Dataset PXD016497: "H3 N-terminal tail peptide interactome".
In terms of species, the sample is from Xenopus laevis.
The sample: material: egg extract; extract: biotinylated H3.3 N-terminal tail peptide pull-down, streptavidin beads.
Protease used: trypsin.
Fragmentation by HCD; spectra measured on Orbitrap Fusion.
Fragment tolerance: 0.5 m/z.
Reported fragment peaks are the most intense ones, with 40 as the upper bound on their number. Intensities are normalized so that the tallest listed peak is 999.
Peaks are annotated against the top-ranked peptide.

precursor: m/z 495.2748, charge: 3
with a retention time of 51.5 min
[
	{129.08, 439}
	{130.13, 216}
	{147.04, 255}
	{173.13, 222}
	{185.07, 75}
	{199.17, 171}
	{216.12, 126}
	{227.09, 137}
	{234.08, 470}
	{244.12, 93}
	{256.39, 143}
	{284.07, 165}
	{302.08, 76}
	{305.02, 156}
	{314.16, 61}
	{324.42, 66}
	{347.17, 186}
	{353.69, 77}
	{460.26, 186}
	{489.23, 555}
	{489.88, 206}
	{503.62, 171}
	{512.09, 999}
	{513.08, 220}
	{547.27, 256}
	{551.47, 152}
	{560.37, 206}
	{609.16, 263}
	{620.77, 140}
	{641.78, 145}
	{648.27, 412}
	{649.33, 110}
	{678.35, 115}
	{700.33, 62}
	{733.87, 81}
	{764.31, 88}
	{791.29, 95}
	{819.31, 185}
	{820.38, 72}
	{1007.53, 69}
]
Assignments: 147.04 (y1) | 234.08 (y2) | 347.17 (y3) | 460.26 (y4) | 547.27 (y5) | 648.27 (y6) | 620.77 (y11^2+) | 678.35 (y12^2+) | 244.12 (b2) | 129.08 (y1-18) | 227.09 (b2-17) | 609.16 (b5-17) | 819.31 (b7-17) | 1007.53 (b9-17) | 503.62 (b9-18^2+) | 560.37 (b10-18^2+) | 216.12 (y2-18 or a2) | 489.23 (p-18^3+) | 649.33 (y6 M+1) | 820.38 (b7-17 M+1)
Peptide: QDERPPLTSLLSK (0.99)
Modified residues: none | Explained intensity: 56% | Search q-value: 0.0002 | Residues the ladder does not order: E3-L7